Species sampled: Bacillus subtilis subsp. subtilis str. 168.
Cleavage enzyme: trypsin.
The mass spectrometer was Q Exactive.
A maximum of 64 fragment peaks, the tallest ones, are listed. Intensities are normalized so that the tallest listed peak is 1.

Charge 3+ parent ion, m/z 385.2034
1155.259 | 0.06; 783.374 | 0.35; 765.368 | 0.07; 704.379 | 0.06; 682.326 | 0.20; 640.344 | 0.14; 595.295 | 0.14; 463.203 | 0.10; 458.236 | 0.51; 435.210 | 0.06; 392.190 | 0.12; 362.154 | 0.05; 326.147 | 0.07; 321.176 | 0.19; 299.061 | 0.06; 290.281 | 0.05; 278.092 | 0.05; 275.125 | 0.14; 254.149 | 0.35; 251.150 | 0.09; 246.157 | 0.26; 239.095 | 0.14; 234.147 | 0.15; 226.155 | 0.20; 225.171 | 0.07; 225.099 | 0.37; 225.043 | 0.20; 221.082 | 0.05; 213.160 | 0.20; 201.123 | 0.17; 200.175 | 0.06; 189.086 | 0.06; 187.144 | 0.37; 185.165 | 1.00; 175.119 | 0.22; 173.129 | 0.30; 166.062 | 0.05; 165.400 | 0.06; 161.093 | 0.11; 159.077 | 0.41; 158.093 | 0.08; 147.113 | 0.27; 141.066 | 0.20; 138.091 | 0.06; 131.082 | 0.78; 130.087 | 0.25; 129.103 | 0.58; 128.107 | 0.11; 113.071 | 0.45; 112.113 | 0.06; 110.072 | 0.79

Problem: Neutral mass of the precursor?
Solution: 1152.588 Da, i.e. (m/z − 1.00728) × 3.

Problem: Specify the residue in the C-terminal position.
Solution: It is lysine (K).

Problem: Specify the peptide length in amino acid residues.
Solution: Residues: 11.

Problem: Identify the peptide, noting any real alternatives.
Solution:
1) GTLVTSHHSSK - 99%

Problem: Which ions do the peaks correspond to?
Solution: y1 147.11, y2 234.15, y3 321.18, y3^2+ 161.09, y4 458.24, y5 595.30, y6 682.33, y7 783.37, y7^2+ 392.19, b2 159.08, y1-H2O 129.10, y1-NH3 130.09, y7-H2O 765.37, b2-H2O 141.07, b3-H2O 254.15, a2 131.08, int VT-CO 173.13, int LV-CO 185.17, int TS 189.09, int VT 201.12, int LV 213.16, int SH 225.10, int HH 275.13, int TSH 326.15, int SHH 362.15, int TSHH 463.20, imm H 110.07

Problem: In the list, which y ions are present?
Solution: y1, y2, y3, y4, y5, y6 and y7.

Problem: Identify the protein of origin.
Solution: Aspartokinase 1 (dapG, Q04795), residues 242 to 252.